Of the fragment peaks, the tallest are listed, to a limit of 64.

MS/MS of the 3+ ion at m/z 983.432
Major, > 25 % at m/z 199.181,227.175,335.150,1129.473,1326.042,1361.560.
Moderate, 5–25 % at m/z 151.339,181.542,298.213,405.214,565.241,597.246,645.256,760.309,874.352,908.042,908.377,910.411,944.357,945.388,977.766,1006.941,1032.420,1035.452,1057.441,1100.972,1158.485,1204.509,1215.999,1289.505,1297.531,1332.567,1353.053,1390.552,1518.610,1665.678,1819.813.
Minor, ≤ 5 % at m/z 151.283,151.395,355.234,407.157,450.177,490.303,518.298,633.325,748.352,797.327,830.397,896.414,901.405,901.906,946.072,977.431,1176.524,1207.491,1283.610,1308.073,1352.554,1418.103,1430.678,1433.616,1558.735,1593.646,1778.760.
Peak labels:
335.150	y2
450.177	y3
597.246	y4
760.309	y5
874.352	y6
945.388	y7
1032.420	y8
1129.473	y9
565.241	y9^2
1289.505	y10
645.256	y10^2
1390.552	y11
1518.610	y12
1665.678	y13
1778.760	y14
1006.941	y16^2
1035.452	y17^2
1100.972	y18^2
1158.485	y19^2
1215.999	y20^2
1297.531	y21^2
1326.042	y22^2
1361.560	y23^2
908.042	y23^3
1418.103	y24^2
227.175	b2
298.213	b3
355.234	b4
518.298	b5
633.325	b6
748.352	b7
1283.610	b12
1430.678	b13
1558.735	b14
830.397	b15^2
1819.813	b16
910.411	b16^2
1176.524	b21^2
1207.491	y20-17^2
1352.554	y23-18^2
1353.053	y23-17^2
901.405	b16-18^2
901.906	b16-17^2
199.181	a2
490.303	a5
977.431	precursor-18^3
977.766	precursor-17^3
405.214	internal-IAGY
407.157	internal-AGYD
908.377	y23^3 13C
Hits:
1) LIAGYDDMGPHIFQTC[+57.0215]PSANYFDC[+57.0215]R | almost certain, 99%
Modifications: carbamidomethylation on C16 and carbamidomethylation on C24; Calculated mass: 2947.2728 Da; Matched intensity: 91%; Protein match: Proteasome subunit alpha type-1 (PSMA1, P25786); Organism: Homo sapiens; Neutral mass: 2947.274 Da; Peptide ends: one end was not made by the enzyme

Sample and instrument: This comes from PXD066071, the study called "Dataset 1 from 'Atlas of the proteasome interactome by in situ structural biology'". Sampled organism(s): Homo sapiens. Conditions of this sample: treatment: in situ SDA crosslinking with UV; fraction: SEC fraction 5. Digest: trypsin. Data acquired on Orbitrap Eclipse.